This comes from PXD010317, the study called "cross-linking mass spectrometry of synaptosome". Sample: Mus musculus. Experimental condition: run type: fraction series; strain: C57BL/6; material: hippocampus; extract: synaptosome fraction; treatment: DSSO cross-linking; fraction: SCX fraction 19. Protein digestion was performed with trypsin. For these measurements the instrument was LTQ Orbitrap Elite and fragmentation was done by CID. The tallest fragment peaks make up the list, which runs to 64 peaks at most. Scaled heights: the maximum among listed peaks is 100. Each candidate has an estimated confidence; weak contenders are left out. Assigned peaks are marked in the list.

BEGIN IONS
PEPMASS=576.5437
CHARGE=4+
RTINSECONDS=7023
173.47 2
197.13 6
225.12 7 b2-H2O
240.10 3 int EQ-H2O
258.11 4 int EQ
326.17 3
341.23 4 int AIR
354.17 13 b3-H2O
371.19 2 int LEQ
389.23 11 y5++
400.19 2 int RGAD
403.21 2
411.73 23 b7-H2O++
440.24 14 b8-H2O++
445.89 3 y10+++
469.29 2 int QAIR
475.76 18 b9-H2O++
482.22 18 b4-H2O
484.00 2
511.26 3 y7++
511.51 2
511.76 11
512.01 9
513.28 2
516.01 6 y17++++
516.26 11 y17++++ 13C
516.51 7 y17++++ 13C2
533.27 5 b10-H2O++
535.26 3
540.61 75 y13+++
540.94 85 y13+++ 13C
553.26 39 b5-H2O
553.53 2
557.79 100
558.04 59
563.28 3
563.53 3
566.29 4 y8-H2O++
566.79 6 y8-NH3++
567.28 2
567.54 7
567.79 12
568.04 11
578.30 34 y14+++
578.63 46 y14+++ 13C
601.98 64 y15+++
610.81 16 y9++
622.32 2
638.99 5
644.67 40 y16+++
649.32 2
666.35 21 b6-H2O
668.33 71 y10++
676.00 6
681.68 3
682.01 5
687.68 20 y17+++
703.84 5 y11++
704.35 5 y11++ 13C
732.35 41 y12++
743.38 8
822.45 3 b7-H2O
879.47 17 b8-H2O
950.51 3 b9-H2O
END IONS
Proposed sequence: ELEQAIRGADAQEDLRWFR (confident)
Mods: none; Mass error: +0.1 ppm; Bond coverage: 11 of 18; Protein match: Protein kinase C and casein kinase substrate in neurons protein 1 (Pacsin1, Q61644); Stretches of unproven order: E1-L2, A11-Q12, E13-D14, L15-R19